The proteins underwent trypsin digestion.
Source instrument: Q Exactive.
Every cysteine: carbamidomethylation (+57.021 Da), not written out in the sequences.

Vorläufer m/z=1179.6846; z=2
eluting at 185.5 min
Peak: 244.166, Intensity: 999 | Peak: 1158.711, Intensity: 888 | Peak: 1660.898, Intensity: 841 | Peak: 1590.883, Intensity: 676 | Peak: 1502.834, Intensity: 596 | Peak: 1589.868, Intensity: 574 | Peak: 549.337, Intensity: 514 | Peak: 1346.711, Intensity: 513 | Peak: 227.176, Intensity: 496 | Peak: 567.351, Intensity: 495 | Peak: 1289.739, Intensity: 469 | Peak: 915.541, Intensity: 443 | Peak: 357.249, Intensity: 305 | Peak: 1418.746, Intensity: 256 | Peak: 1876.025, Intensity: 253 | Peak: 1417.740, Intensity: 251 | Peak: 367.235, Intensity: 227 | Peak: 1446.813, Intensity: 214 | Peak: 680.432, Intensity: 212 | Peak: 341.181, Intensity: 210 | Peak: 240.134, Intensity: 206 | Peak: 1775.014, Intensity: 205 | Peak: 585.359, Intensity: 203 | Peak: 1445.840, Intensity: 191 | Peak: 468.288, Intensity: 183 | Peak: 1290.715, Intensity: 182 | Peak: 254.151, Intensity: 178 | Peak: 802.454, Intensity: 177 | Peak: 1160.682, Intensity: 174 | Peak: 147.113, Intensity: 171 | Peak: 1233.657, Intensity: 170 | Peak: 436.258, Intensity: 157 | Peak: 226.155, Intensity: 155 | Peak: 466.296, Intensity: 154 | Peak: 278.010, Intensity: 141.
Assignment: LLGTVTIASGGVMPNIHNLLLPK 0.99
Modified residues: none
Formula: C107H184N28O29S
Mass error: +1.8 ppm
Explained intensity: 63%
Cleavages seen: 11 of 22
Marked peaks: y1+ (147.113); y2+ (244.166); y3+ (357.249); y10+ (1158.711); y11+ (1289.739); y13+ (1445.840); y14+ (1502.834); y15+ (1589.868); y16+ (1660.898); b2+ (227.176); b6+ (585.359); y2-H2O+ (226.155); b4-H2O+ (367.235); b5-H2O+ (466.296); b6-H2O+ (567.351); b7-H2O+ (680.432); y15+ M+1 (1590.883)